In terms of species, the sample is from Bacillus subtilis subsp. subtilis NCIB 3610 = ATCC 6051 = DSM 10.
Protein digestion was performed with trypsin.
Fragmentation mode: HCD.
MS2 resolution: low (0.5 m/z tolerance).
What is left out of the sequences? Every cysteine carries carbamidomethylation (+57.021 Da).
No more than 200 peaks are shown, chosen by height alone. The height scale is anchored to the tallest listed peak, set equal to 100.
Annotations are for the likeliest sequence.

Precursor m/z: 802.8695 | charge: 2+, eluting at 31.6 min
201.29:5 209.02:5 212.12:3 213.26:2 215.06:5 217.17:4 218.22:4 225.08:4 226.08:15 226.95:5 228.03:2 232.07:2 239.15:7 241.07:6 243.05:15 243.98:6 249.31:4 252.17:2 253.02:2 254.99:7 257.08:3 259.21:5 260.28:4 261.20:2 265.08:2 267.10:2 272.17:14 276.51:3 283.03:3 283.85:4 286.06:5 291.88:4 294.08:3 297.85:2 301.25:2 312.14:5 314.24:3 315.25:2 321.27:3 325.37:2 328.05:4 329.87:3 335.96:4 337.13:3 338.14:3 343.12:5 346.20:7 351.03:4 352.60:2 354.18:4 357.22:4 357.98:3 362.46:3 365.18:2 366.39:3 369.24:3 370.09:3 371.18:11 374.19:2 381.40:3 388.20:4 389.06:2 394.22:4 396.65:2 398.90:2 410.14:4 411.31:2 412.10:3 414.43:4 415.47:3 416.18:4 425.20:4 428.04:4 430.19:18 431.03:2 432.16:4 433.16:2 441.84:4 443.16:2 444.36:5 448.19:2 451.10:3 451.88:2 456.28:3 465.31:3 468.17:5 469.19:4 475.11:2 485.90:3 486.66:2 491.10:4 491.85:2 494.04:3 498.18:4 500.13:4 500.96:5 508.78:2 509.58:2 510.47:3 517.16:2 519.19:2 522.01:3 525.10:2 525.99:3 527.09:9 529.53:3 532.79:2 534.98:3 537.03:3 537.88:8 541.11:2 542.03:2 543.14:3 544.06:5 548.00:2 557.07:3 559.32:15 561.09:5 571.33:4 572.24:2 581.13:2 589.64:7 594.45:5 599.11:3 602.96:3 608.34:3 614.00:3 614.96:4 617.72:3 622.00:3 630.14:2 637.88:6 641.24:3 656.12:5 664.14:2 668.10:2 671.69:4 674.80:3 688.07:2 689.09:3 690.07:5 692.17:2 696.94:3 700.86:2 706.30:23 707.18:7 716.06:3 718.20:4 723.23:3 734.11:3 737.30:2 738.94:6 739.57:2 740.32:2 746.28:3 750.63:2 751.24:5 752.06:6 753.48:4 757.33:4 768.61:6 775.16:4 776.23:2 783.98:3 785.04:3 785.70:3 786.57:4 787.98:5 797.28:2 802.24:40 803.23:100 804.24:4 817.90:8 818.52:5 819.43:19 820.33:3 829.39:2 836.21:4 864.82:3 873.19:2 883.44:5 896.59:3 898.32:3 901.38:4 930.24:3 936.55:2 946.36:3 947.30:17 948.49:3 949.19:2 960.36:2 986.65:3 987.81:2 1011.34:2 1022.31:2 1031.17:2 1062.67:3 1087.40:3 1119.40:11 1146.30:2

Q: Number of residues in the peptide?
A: A total of 14 residues.

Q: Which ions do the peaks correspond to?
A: 272.17 y2, 430.19 y4, 559.32 y5, 706.30 y6, 819.43 y7, 947.30 y8, 1119.40 y10, 243.05 b2, 371.18 b3, 543.14 b5, 225.08 b2-18, 226.08 b2-17, 468.17 b4-18, 215.06 a2, 431.03 y4 isotope, 707.18 y6 isotope, 820.33 y7 isotope, 948.49 y8 isotope

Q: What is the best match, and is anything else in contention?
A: NQQDGDQIFESAPR
Estimated confidence: 99%
Competing matches: none in contention

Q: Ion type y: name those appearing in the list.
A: y2, y4, y5, y6, y7, y8 and y10.

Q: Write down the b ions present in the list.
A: b2, b3 and b5.